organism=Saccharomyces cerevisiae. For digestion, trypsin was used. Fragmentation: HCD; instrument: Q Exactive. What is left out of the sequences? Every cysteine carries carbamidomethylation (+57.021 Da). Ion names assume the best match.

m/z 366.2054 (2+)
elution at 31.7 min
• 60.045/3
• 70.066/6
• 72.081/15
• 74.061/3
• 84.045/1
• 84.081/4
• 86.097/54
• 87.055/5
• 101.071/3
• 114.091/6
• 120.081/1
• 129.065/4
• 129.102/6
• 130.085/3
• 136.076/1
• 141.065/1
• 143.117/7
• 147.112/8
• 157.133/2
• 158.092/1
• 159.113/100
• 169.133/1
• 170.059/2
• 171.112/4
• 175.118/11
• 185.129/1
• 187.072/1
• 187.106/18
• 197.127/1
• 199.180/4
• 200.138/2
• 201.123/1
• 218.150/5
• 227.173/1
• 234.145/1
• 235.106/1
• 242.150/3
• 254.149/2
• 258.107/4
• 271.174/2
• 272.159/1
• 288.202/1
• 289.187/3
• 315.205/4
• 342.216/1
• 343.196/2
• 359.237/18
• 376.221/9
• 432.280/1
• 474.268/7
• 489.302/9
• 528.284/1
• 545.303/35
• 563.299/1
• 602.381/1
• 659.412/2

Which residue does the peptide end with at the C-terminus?
That is arginine (R).

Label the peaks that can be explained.
175.118,y1+
288.202,y2+
359.237,y3+
474.268,y4+
545.303,y5+
187.106,b2+
158.092,y1-NH3+
271.174,y2-NH3+
342.216,y3-NH3+
528.284,y5-NH3+
60.045,a1+
159.113,a2+
143.117,internal VA-CO
157.133,internal AI-CO
171.112,internal VA
185.129,internal AI
258.107,internal ADA
72.081,immonium V
86.097,immonium L/I

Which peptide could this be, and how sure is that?
SVADAIR
Certainty: secure, 99%